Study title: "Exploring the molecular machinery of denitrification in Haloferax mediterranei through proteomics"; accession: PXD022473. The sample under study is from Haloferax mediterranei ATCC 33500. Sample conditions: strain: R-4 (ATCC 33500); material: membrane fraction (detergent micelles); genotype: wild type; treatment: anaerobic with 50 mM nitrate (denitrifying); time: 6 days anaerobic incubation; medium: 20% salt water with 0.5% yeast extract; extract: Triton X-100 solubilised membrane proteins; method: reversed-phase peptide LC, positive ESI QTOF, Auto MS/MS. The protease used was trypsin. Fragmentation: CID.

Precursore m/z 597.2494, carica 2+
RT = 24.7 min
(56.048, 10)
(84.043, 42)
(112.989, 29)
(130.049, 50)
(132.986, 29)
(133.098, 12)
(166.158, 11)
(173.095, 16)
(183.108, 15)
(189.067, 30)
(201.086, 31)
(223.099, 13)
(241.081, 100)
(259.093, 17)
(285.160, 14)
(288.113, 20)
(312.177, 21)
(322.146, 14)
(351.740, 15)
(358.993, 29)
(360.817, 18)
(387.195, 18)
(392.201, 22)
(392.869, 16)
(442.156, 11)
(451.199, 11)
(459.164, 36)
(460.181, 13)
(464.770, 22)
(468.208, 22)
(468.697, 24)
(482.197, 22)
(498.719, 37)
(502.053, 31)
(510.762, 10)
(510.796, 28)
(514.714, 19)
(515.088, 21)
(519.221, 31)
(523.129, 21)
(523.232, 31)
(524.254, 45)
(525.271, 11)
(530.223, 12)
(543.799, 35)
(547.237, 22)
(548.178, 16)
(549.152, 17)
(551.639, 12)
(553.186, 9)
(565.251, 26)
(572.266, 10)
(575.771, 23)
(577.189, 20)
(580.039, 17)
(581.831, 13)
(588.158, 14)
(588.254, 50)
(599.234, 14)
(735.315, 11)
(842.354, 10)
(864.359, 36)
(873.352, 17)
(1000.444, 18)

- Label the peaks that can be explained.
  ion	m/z
y3	451.199
y4	588.254
y5	735.315
y6	864.359
y7++	468.208
b1	130.049
b2	259.093
b4	459.164
y3-CH4SO	387.195
y4-CH4SO	524.254
y8-CH4SO	1000.444
b2-H2O	241.081
Imm-E-H2O	84.043

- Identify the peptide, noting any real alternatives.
  [+42.0106]-SEAEFHEM[+15.9949]R
Certainty: 0.99

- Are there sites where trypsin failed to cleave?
  None were missed.

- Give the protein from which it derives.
  Large ribosomal subunit protein uL5 (rpl5, P50557), residues 2 to 10.

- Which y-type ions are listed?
  y3, y4, y5, y6 and y7.

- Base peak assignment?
  m/z 241.081 represents b2-H2O, namely the first 2 residues (SE), charge 1+ after loss of water.